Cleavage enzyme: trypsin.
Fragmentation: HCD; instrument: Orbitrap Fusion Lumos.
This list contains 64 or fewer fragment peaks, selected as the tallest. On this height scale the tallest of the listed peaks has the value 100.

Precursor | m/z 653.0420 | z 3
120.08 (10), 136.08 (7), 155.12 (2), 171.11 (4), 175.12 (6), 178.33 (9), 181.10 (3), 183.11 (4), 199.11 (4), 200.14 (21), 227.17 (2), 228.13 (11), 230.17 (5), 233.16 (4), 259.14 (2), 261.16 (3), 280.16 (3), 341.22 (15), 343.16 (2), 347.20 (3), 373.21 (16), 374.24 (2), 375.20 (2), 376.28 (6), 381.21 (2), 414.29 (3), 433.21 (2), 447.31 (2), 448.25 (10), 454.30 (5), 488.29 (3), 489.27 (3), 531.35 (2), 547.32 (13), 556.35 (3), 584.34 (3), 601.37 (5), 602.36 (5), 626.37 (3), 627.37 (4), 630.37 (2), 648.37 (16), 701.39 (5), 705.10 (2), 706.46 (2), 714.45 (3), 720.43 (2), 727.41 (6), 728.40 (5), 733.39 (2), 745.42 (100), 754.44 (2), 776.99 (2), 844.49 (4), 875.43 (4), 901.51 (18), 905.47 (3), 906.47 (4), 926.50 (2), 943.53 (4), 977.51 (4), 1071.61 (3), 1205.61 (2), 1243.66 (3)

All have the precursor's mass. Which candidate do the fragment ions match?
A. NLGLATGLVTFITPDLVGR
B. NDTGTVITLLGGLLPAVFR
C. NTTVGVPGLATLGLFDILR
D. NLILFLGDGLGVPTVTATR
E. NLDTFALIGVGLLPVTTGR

D, which is NLILFLGDGLGVPTVTATR.

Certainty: confident
Identified fragments: 120.08 imm F; 171.11 int. LG; 175.12 y1; 181.10 int. PT-18; 199.11 int. PT; 200.14 a2; 227.17 int. LI; 228.13 b2; 233.16 int. LF-28; 259.14 y2-17; 261.16 int. LF; 341.22 b3; 343.16 int. LGDG; 347.20 y3; 373.21 y7(2+); 374.24 int. ILF; 433.21 int. FLGD; 448.25 y4; 454.30 b4; 547.32 y5; 584.34 b5-17; 601.37 b5; 648.37 y6; 714.45 b6; 727.41 y7-18; 728.40 y7-17; 745.42 y7; 844.49 y8; 901.51 y9; 926.50 b9-17; 943.53 b9; 1071.61 y11; 1243.66 y13